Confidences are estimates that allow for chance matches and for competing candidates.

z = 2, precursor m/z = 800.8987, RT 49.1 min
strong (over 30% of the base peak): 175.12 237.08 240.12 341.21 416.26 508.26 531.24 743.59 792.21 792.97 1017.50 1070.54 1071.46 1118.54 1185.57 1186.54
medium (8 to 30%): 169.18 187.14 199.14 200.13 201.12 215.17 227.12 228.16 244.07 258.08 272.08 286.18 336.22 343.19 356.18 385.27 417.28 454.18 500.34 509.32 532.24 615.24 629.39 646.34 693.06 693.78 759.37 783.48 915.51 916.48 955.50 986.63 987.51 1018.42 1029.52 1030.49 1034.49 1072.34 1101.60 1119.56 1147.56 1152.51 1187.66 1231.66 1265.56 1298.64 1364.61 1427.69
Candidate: DVERDNLLDDLQR (0.99)
Molecular formula: C65H109N21O26 | Monoisotopic mass: 1599.7853 Da | Matched intensity: 50% | Bond coverage: 10 of 12 | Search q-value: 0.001 | Protein: Desmin (DES, P17661) | Protein positions: 177-189 | Precursor neutral mass: 1599.783 Da
Annotated peaks: 175.12 y1, 187.14 a2, 215.17 b2, 286.18 y2-NH3, 416.26 y3, 417.28 y3 isotope, 500.34 b4, 531.24 y4, 532.24 y4 isotope, 615.24 b5, 629.39 y10^2+ or y5-NH3, 646.34 y5, 693.78 y11^2+, 743.59 y12^2+, 759.37 y6, 792.21 prec-H2O^2+, 955.50 b8, 986.63 y8, 987.51 y8 isotope, 1070.54 b9, 1071.46 b9 isotope, 1101.60 y9, 1185.57 b10, 1186.54 b10 isotope, 1298.64 b11

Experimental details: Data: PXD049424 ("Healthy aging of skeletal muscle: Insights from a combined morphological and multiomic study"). Biological source: Homo sapiens. Digestion protease: trypsin. Which instrument and fragmentation? Orbitrap Fusion Lumos and HCD. Fragment tolerance: 0.5 m/z.